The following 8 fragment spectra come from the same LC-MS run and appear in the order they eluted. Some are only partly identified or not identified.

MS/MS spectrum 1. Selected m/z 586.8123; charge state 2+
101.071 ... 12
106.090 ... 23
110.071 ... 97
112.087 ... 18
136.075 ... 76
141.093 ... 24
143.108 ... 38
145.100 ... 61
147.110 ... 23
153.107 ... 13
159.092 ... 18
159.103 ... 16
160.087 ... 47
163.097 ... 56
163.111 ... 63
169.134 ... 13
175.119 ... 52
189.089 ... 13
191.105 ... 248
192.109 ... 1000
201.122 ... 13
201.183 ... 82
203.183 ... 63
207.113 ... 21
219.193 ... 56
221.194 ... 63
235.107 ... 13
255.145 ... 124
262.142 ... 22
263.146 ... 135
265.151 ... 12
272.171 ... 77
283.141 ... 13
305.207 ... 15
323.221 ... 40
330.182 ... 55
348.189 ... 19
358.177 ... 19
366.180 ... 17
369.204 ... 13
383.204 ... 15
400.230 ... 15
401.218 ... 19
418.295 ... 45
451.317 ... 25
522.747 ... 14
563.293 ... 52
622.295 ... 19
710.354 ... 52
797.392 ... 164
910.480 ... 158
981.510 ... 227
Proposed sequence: [+304.2054]-TFEDISR selected as M+1 (0.30)
Marked peaks:
101.071 ... 12 <none>
106.090 ... 23 <none>
110.071 ... 97 <none>
112.087 ... 18 <imm(R-NH3)>
136.075 ... 76 <none>
141.093 ... 24 <none>
143.108 ... 38 <none>
145.100 ... 61 <none>
147.110 ... 23 <none>
153.107 ... 13 <none>
159.092 ... 18 <none>
159.103 ... 16 <none>
160.087 ... 47 <none>
163.097 ... 56 <none>
163.111 ... 63 <none>
169.134 ... 13 <none>
175.119 ... 52 <y1>
189.089 ... 13 <none>
191.105 ... 248 <none>
192.109 ... 1000 <none>
201.122 ... 13 <none>
201.183 ... 82 <none>
203.183 ... 63 <none>
207.113 ... 21 <none>
219.193 ... 56 <none>
221.194 ... 63 <none>
235.107 ... 13 <none>
255.145 ... 124 <none>
262.142 ... 22 <none>
263.146 ... 135 <none>
265.151 ... 12 <none>
272.171 ... 77 <none>
283.141 ... 13 <none>
305.207 ... 15 <none>
323.221 ... 40 <none>
330.182 ... 55 <none>
348.189 ... 19 <none>
358.177 ... 19 <none>
366.180 ... 17 <none>
369.204 ... 13 <none>
383.204 ... 15 <none>
400.230 ... 15 <none>
401.218 ... 19 <none>
418.295 ... 45 <none>
451.317 ... 25 <none>
522.747 ... 14 <none>
563.293 ... 52 <none>
622.295 ... 19 <none>
710.354 ... 52 <none>
797.392 ... 164 <b4>
910.480 ... 158 <b5>
981.510 ... 227 <none>

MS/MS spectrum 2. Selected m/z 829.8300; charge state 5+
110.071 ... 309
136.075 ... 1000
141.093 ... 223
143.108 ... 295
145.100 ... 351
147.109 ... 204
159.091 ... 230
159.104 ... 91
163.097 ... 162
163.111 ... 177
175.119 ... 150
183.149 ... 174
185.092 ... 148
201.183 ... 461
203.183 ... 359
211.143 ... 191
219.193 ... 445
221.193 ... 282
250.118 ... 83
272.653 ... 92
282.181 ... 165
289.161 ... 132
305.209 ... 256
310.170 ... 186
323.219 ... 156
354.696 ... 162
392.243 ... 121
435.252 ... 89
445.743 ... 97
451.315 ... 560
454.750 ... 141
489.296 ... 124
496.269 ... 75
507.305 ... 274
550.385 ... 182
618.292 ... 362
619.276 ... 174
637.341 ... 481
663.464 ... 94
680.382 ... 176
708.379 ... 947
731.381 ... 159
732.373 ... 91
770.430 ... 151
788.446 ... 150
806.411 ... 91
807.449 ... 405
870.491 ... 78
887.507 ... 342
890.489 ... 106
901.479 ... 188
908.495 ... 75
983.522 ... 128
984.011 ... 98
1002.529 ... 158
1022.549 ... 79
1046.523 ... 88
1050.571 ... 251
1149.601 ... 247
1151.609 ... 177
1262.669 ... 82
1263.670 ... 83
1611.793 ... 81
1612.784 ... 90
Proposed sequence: [+304.2054]-SSTGAVTTSNYAN[+0.9840]WVQQK[+304.2054]PDHLFTGLIGGTNNR selected as M+1 (0.50); [+304.2054]-SSTGAVTTSNYANWVQ[+0.9840]QK[+304.2054]PDHLFTGLIGGTNNR selected as M+1 (0.10); [+304.2054]-SSTGAVTTSN[+0.9840]YAN[+0.9840]WVQQK[+304.2054]PDHLFTGLIGGTNNR (0.10); [+304.2054]-SSTGAVTTSNYANWVQEK[+304.2054]PDHLFTGLIGGTNNR selected as M+1 (0.05)
Marked peaks (top candidate):
110.071 ... 309 <imm(H)>
136.075 ... 1000 <imm(Y)>
141.093 ... 223 <none>
143.108 ... 295 <none>
145.100 ... 351 <none>
147.109 ... 204 <none>
159.091 ... 230 <imm(W)>
159.104 ... 91 <none>
163.097 ... 162 <none>
163.111 ... 177 <none>
175.119 ... 150 <y1>
183.149 ... 174 <none>
185.092 ... 148 <none>
201.183 ... 461 <none>
203.183 ... 359 <none>
211.143 ... 191 <none>
219.193 ... 445 <none>
221.193 ... 282 <none>
250.118 ... 83 <none>
272.653 ... 92 <none>
282.181 ... 165 <none>
289.161 ... 132 <y2>
305.209 ... 256 <intact tag>
310.170 ... 186 <none>
323.219 ... 156 <none>
354.696 ... 162 <none>
392.243 ... 121 <b1>
435.252 ... 89 <none>
445.743 ... 97 <none>
451.315 ... 560 <none>
454.750 ... 141 <none>
489.296 ... 124 <none>
496.269 ... 75 <none>
507.305 ... 274 <none>
550.385 ... 182 <none>
618.292 ... 362 <y6>
619.276 ... 174 <none>
637.341 ... 481 <b4>
663.464 ... 94 <none>
680.382 ... 176 <a5>
708.379 ... 947 <b5>
731.381 ... 159 <y7>
732.373 ... 91 <none>
770.430 ... 151 <none>
788.446 ... 150 <none>
806.411 ... 91 <y15(2+)>
807.449 ... 405 <b6>
870.491 ... 78 <none>
887.507 ... 342 <none>
890.489 ... 106 <b7-H2O>
901.479 ... 188 <y9>
908.495 ... 75 <b7>
983.522 ... 128 <none>
984.011 ... 98 <none>
1002.529 ... 158 <y10>
1022.549 ... 79 <y16(2+)>
1046.523 ... 88 <none>
1050.571 ... 251 <none>
1149.601 ... 247 <y11>
1151.609 ... 177 <none>
1262.669 ... 82 <y12>
1263.670 ... 83 <y12 M+1>
1611.793 ... 81 <none>
1612.784 ... 90 <none>

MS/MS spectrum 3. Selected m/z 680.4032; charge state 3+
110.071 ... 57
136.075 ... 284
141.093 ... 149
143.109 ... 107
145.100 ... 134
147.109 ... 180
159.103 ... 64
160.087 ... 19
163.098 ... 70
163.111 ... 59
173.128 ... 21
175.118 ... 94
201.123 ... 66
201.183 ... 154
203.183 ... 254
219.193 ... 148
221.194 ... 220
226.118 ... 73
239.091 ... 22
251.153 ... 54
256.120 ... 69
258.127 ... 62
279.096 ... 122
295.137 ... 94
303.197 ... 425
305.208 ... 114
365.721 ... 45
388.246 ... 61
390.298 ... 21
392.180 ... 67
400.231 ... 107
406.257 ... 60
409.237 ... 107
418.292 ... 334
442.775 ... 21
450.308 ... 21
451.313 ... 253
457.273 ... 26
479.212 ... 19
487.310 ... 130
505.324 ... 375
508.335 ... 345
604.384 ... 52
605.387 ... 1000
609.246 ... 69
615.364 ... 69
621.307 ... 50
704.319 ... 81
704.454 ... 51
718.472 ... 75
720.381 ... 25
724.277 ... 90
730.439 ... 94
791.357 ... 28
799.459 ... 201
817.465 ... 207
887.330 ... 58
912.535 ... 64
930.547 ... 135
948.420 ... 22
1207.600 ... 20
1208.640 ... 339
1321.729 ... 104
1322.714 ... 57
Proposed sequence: [+304.2054]-LSPQSIYN[+0.9840]LLPGK[+304.2054] (0.90)
Marked peaks:
110.071 ... 57 <none>
136.075 ... 284 <imm(Y)>
141.093 ... 149 <none>
143.109 ... 107 <none>
145.100 ... 134 <none>
147.109 ... 180 <none>
159.103 ... 64 <none>
160.087 ... 19 <none>
163.098 ... 70 <none>
163.111 ... 59 <none>
173.128 ... 21 <internal SI-CO>
175.118 ... 94 <none>
201.123 ... 66 <internal SI>
201.183 ... 154 <none>
203.183 ... 254 <none>
219.193 ... 148 <none>
221.194 ... 220 <none>
226.118 ... 73 <internal PQ>
239.091 ... 22 <none>
251.153 ... 54 <none>
256.120 ... 69 <none>
258.127 ... 62 <none>
279.096 ... 122 <internal YN[+0.9840]>
295.137 ... 94 <none>
303.197 ... 425 <y3(2+)>
305.208 ... 114 <intact tag>
365.721 ... 45 <none>
388.246 ... 61 <none>
390.298 ... 21 <a1>
392.180 ... 67 <internal IYN[+0.9840]>
400.231 ... 107 <none>
406.257 ... 60 <none>
409.237 ... 107 <none>
418.292 ... 334 <b1>
442.775 ... 21 <none>
450.308 ... 21 <none>
451.313 ... 253 <y1>
457.273 ... 26 <none>
479.212 ... 19 <internal SIYN[+0.9840]>
487.310 ... 130 <b2-H2O>
505.324 ... 375 <b2>
508.335 ... 345 <y2>
604.384 ... 52 <none>
605.387 ... 1000 <y3>
609.246 ... 69 <none>
615.364 ... 69 <none>
621.307 ... 50 <none>
704.319 ... 81 <internal PQSIYN[+0.9840]>
704.454 ... 51 <none>
718.472 ... 75 <y4>
720.381 ... 25 <none>
724.277 ... 90 <none>
730.439 ... 94 <b4>
791.357 ... 28 <none>
799.459 ... 201 <b5-H2O>
817.465 ... 207 <b5>
887.330 ... 58 <none>
912.535 ... 64 <b6-H2O>
930.547 ... 135 <b6>
948.420 ... 22 <none>
1207.600 ... 20 <none>
1208.640 ... 339 <b8>
1321.729 ... 104 <b9>
1322.714 ... 57 <none>

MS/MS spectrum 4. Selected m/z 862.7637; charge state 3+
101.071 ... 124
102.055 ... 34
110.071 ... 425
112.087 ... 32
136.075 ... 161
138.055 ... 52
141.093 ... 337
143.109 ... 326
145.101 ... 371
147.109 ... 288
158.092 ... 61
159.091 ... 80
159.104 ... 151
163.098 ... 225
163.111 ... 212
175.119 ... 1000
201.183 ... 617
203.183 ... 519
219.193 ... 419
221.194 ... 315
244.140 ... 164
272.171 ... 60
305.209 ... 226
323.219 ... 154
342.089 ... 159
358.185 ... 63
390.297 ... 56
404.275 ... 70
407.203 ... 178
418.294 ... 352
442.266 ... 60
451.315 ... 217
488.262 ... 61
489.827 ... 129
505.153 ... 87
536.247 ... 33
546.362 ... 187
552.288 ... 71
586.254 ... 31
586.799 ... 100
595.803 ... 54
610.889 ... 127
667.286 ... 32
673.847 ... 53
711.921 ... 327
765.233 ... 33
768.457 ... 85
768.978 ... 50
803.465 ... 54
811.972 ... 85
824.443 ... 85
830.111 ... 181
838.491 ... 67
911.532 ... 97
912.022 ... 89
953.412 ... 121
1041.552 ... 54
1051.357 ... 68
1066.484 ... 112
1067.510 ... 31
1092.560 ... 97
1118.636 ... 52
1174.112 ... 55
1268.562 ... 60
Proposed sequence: [+304.2054]-IQK[+304.2054]LESDISAQ[+0.9840]M[+15.9949]EYC[+45.9877]R selected as M+1 (0.25); [+304.2054]-IQK[+304.2054]LESDISAQM[+15.9949]EYC[+45.9877]R selected as M+2 (0.10)
A deamidated peptide is hard to tell from a heavier isotope of the unmodified one.
Marked peaks (top candidate):
101.071 ... 124 <imm(Q)>
102.055 ... 34 <imm(E)>
110.071 ... 425 <none>
112.087 ... 32 <imm(R-NH3)>
136.075 ... 161 <imm(Y)>
138.055 ... 52 <none>
141.093 ... 337 <none>
143.109 ... 326 <none>
145.101 ... 371 <none>
147.109 ... 288 <none>
158.092 ... 61 <y1-NH3>
159.091 ... 80 <none>
159.104 ... 151 <none>
163.098 ... 225 <none>
163.111 ... 212 <none>
175.119 ... 1000 <y1>
201.183 ... 617 <none>
203.183 ... 519 <none>
219.193 ... 419 <none>
221.194 ... 315 <none>
244.140 ... 164 <none>
272.171 ... 60 <none>
305.209 ... 226 <intact tag>
323.219 ... 154 <none>
342.089 ... 159 <none>
358.185 ... 63 <none>
390.297 ... 56 <a1>
404.275 ... 70 <none>
407.203 ... 178 <none>
418.294 ... 352 <b1>
442.266 ... 60 <none>
451.315 ... 217 <none>
488.262 ... 61 <none>
489.827 ... 129 <b3(2+)>
505.153 ... 87 <none>
536.247 ... 33 <none>
546.362 ... 187 <b2>
552.288 ... 71 <none>
586.254 ... 31 <none>
586.799 ... 100 <none>
595.803 ... 54 <none>
610.889 ... 127 <b5(2+)>
667.286 ... 32 <none>
673.847 ... 53 <none>
711.921 ... 327 <b7(2+)>
765.233 ... 33 <none>
768.457 ... 85 <b8(2+)>
768.978 ... 50 <none>
803.465 ... 54 <b9-NH3(2+)>
811.972 ... 85 <b9(2+)>
824.443 ... 85 <none>
830.111 ... 181 <none>
838.491 ... 67 <b10-H2O(2+)>
911.532 ... 97 <none>
912.022 ... 89 <b11(2+)>
953.412 ... 121 <none>
1041.552 ... 54 <b13-NH3(2+)>
1051.357 ... 68 <none>
1066.484 ... 112 <none>
1067.510 ... 31 <none>
1092.560 ... 97 <none>
1118.636 ... 52 <none>
1174.112 ... 55 <none>
1268.562 ... 60 <none>

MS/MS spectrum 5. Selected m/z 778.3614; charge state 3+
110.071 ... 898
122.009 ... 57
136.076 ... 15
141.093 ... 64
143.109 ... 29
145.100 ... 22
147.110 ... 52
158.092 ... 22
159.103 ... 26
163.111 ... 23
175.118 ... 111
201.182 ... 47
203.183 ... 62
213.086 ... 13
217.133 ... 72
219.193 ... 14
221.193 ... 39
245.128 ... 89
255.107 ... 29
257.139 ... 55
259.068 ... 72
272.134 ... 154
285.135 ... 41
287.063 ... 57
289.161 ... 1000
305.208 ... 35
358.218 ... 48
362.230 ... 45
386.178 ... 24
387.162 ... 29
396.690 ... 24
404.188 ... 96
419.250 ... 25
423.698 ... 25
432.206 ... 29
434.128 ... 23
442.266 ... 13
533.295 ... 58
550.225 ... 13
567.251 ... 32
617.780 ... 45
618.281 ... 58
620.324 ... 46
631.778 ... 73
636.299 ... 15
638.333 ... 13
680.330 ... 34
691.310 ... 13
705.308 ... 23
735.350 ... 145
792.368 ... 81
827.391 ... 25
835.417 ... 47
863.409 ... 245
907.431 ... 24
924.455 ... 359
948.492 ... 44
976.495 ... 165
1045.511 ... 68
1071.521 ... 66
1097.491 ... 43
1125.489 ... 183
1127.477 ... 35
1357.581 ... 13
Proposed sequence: [+304.2054]-GGNSN[+0.9840]GALC[+45.9877]HFPFLYN[+0.9840]NR (0.90)
Marked peaks:
110.071 ... 898 <imm(H)>
122.009 ... 57 <none>
136.076 ... 15 <imm(Y)>
141.093 ... 64 <none>
143.109 ... 29 <none>
145.100 ... 22 <none>
147.110 ... 52 <none>
158.092 ... 22 <y1-NH3>
159.103 ... 26 <none>
163.111 ... 23 <none>
175.118 ... 111 <y1>
201.182 ... 47 <none>
203.183 ... 62 <none>
213.086 ... 13 <none>
217.133 ... 72 <internal FP-CO>
219.193 ... 14 <none>
221.193 ... 39 <none>
245.128 ... 89 <internal FP>
255.107 ... 29 <none>
257.139 ... 55 <internal HF-CO>
259.068 ... 72 <internal C[+45.9877]H-CO>
272.134 ... 154 <y2-NH3>
285.135 ... 41 <internal HF>
287.063 ... 57 <internal C[+45.9877]H>
289.161 ... 1000 <y2>
305.208 ... 35 <intact tag>
358.218 ... 48 <none>
362.230 ... 45 <b1>
386.178 ... 24 <y3-H2O>
387.162 ... 29 <y3-NH3>
396.690 ... 24 <none>
404.188 ... 96 <y3>
419.250 ... 25 <b2>
423.698 ... 25 <none>
432.206 ... 29 <none>
434.128 ... 23 <internal C[+45.9877]HF>
442.266 ... 13 <none>
533.295 ... 58 <b3>
550.225 ... 13 <y4-NH3>
567.251 ... 32 <y4>
617.780 ... 45 <none>
618.281 ... 58 <none>
620.324 ... 46 <b4>
631.778 ... 73 <b10(2+)>
636.299 ... 15 <internal PFLYN[+0.9840]>
638.333 ... 13 <none>
680.330 ... 34 <y5>
691.310 ... 13 <none>
705.308 ... 23 <b11(2+)>
735.350 ... 145 <b5>
792.368 ... 81 <b6>
827.391 ... 25 <y6>
835.417 ... 47 <a7>
863.409 ... 245 <b7>
907.431 ... 24 <y7-NH3>
924.455 ... 359 <y7>
948.492 ... 44 <a8>
976.495 ... 165 <b8>
1045.511 ... 68 <none>
1071.521 ... 66 <y8>
1097.491 ... 43 <a9>
1125.489 ... 183 <b9>
1127.477 ... 35 <none>
1357.581 ... 13 <y10>

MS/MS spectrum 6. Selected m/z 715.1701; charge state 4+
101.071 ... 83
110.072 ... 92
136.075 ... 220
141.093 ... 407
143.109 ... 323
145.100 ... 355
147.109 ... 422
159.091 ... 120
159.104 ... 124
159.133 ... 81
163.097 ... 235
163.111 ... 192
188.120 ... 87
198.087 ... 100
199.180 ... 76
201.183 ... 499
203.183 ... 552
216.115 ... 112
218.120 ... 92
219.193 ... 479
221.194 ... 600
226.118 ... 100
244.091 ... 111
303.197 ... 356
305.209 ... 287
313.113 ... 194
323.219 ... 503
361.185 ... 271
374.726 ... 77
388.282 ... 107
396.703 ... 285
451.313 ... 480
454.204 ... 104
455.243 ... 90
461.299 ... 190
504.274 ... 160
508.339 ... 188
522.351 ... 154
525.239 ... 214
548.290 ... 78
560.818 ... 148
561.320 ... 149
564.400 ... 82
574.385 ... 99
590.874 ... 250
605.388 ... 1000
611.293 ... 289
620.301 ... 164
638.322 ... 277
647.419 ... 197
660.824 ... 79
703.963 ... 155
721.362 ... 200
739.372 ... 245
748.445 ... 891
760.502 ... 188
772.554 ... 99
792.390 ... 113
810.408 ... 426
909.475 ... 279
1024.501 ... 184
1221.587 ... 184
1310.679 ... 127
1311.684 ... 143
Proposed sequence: [+304.2054]-C[+45.9877]ALTAVDQSVLLLK[+304.2054]PEAK[+304.2054] (0.90)
Marked peaks:
101.071 ... 83 <imm(Q)>
110.072 ... 92 <none>
136.075 ... 220 <none>
141.093 ... 407 <none>
143.109 ... 323 <none>
145.100 ... 355 <none>
147.109 ... 422 <none>
159.091 ... 120 <none>
159.104 ... 124 <none>
159.133 ... 81 <none>
163.097 ... 235 <none>
163.111 ... 192 <none>
188.120 ... 87 <none>
198.087 ... 100 <none>
199.180 ... 76 <none>
201.183 ... 499 <none>
203.183 ... 552 <none>
216.115 ... 112 <none>
218.120 ... 92 <none>
219.193 ... 479 <none>
221.194 ... 600 <none>
226.118 ... 100 <none>
244.091 ... 111 <none>
303.197 ... 356 <none>
305.209 ... 287 <intact tag>
313.113 ... 194 <none>
323.219 ... 503 <none>
361.185 ... 271 <none>
374.726 ... 77 <y4(2+)>
388.282 ... 107 <none>
396.703 ... 285 <none>
451.313 ... 480 <y1>
454.204 ... 104 <b1>
455.243 ... 90 <none>
461.299 ... 190 <none>
504.274 ... 160 <none>
508.339 ... 188 <none>
522.351 ... 154 <y2>
525.239 ... 214 <b2>
548.290 ... 78 <none>
560.818 ... 148 <none>
561.320 ... 149 <none>
564.400 ... 82 <none>
574.385 ... 99 <none>
590.874 ... 250 <y5(2+)>
605.388 ... 1000 <none>
611.293 ... 289 <none>
620.301 ... 164 <none>
638.322 ... 277 <b3>
647.419 ... 197 <y6(2+)>
660.824 ... 79 <none>
703.963 ... 155 <y7(2+)>
721.362 ... 200 <b4-H2O>
739.372 ... 245 <b4>
748.445 ... 891 <y4>
760.502 ... 188 <y8(2+)>
772.554 ... 99 <internal LLLK[+304.2054]>
792.390 ... 113 <b5-H2O>
810.408 ... 426 <b5>
909.475 ... 279 <b6>
1024.501 ... 184 <b7>
1221.587 ... 184 <b9-H2O>
1310.679 ... 127 <none>
1311.684 ... 143 <none>

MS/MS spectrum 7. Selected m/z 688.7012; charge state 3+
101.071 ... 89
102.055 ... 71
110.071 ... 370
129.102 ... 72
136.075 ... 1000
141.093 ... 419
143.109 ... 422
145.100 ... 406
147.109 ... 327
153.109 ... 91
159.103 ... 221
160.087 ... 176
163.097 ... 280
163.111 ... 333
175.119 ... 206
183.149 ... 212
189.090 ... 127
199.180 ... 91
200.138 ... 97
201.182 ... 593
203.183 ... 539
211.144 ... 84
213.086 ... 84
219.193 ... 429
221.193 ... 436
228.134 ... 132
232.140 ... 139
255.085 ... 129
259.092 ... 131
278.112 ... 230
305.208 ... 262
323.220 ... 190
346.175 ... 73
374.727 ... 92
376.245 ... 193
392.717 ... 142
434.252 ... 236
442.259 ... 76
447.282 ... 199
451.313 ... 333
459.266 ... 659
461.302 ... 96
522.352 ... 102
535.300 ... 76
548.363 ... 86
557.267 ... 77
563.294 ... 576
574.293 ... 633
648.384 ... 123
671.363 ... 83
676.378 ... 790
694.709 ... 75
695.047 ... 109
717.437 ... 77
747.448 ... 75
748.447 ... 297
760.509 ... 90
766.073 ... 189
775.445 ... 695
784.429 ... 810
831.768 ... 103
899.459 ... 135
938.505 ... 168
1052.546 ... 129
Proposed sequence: [+304.2054]-EELVYNLDPLN[+0.9840]NLGR (0.98)
Marked peaks:
101.071 ... 89 <none>
102.055 ... 71 <imm(E)>
110.071 ... 370 <none>
129.102 ... 72 <none>
136.075 ... 1000 <imm(Y)>
141.093 ... 419 <none>
143.109 ... 422 <none>
145.100 ... 406 <none>
147.109 ... 327 <none>
153.109 ... 91 <none>
159.103 ... 221 <none>
160.087 ... 176 <none>
163.097 ... 280 <none>
163.111 ... 333 <none>
175.119 ... 206 <y1>
183.149 ... 212 <internal PL-CO>
189.090 ... 127 <none>
199.180 ... 91 <none>
200.138 ... 97 <internal NL-CO>
201.182 ... 593 <none>
203.183 ... 539 <none>
211.144 ... 84 <internal PL>
213.086 ... 84 <internal DP>
219.193 ... 429 <none>
221.193 ... 436 <none>
228.134 ... 132 <internal NL>
232.140 ... 139 <y2>
255.085 ... 129 <none>
259.092 ... 131 <none>
278.112 ... 230 <internal YN>
305.208 ... 262 <none>
323.220 ... 190 <none>
346.175 ... 73 <none>
374.727 ... 92 <none>
376.245 ... 193 <none>
392.717 ... 142 <y7(2+)>
434.252 ... 236 <b1>
442.259 ... 76 <none>
447.282 ... 199 <none>
451.313 ... 333 <none>
459.266 ... 659 <y4>
461.302 ... 96 <none>
522.352 ... 102 <none>
535.300 ... 76 <a2>
548.363 ... 86 <none>
557.267 ... 77 <y5-NH3>
563.294 ... 576 <b2>
574.293 ... 633 <y5>
648.384 ... 123 <a3>
671.363 ... 83 <none>
676.378 ... 790 <b3>
694.709 ... 75 <none>
695.047 ... 109 <none>
717.437 ... 77 <none>
747.448 ... 75 <a4>
748.447 ... 297 <none>
760.509 ... 90 <none>
766.073 ... 189 <none>
775.445 ... 695 <b4>
784.429 ... 810 <y7>
831.768 ... 103 <none>
899.459 ... 135 <y8>
938.505 ... 168 <b5>
1052.546 ... 129 <b6>

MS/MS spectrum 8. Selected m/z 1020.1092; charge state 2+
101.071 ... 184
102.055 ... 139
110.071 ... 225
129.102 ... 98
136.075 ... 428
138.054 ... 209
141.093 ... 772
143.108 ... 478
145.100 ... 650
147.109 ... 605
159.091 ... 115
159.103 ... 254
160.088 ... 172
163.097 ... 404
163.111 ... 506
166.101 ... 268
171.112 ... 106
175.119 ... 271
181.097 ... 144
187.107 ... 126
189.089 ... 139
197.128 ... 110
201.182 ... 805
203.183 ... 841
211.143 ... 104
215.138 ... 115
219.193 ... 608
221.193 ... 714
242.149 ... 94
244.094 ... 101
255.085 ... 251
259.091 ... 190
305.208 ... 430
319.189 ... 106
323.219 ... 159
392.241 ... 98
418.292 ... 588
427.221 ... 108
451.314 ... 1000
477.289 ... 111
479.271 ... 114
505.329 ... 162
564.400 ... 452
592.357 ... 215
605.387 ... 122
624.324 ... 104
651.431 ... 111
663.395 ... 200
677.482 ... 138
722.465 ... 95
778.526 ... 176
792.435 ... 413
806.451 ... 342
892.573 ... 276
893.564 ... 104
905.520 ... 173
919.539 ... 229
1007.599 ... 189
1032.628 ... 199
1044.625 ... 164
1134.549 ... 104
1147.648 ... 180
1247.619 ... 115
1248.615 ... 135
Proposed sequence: [+304.2054]-ISVSDLIN[+0.9840]GIASLK[+304.2054] (0.99)
Marked peaks:
101.071 ... 184 <none>
102.055 ... 139 <none>
110.071 ... 225 <none>
129.102 ... 98 <none>
136.075 ... 428 <none>
138.054 ... 209 <none>
141.093 ... 772 <none>
143.108 ... 478 <none>
145.100 ... 650 <none>
147.109 ... 605 <none>
159.091 ... 115 <none>
159.103 ... 254 <none>
160.088 ... 172 <none>
163.097 ... 404 <none>
163.111 ... 506 <none>
166.101 ... 268 <none>
171.112 ... 106 <none>
175.119 ... 271 <none>
181.097 ... 144 <none>
187.107 ... 126 <none>
189.089 ... 139 <none>
197.128 ... 110 <none>
201.182 ... 805 <none>
203.183 ... 841 <none>
211.143 ... 104 <none>
215.138 ... 115 <none>
219.193 ... 608 <none>
221.193 ... 714 <none>
242.149 ... 94 <internal GIA>
244.094 ... 101 <none>
255.085 ... 251 <none>
259.091 ... 190 <none>
305.208 ... 430 <none>
319.189 ... 106 <none>
323.219 ... 159 <none>
392.241 ... 98 <none>
418.292 ... 588 <b1>
427.221 ... 108 <none>
451.314 ... 1000 <y1>
477.289 ... 111 <none>
479.271 ... 114 <none>
505.329 ... 162 <b2>
564.400 ... 452 <y2>
592.357 ... 215 <none>
605.387 ... 122 <none>
624.324 ... 104 <none>
651.431 ... 111 <y3>
663.395 ... 200 <none>
677.482 ... 138 <none>
722.465 ... 95 <y4>
778.526 ... 176 <none>
792.435 ... 413 <none>
806.451 ... 342 <b5>
892.573 ... 276 <y6>
893.564 ... 104 <none>
905.520 ... 173 <none>
919.539 ... 229 <b6>
1007.599 ... 189 <y7>
1032.628 ... 199 <b7>
1044.625 ... 164 <none>
1134.549 ... 104 <none>
1147.648 ... 180 <b8>
1247.619 ... 115 <none>
1248.615 ... 135 <none>

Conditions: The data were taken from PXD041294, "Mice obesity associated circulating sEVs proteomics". The study asks how obesity changes the protein cargo of circulating small extracellular vesicles (sEVs) and how this affects breast cancer. Plasma sEVs from C57BL/6 mice fed a high fat diet or a matched control diet (4 female and 4 male each) were profiled by iTRAQ 8-plex quantitative proteomics, with all groups pooled into one labelled mixture. The sample: organism: Mus musculus; strain: C57BL/6; material: circulating small extracellular vesicles from blood; extract: ultracentrifugation-purified small extracellular vesicles, tryptic peptides; diet: control diet and high fat diet samples mixed (iTRAQ). Digested with trypsin. The experiment used Q Exactive as its mass spectrometer.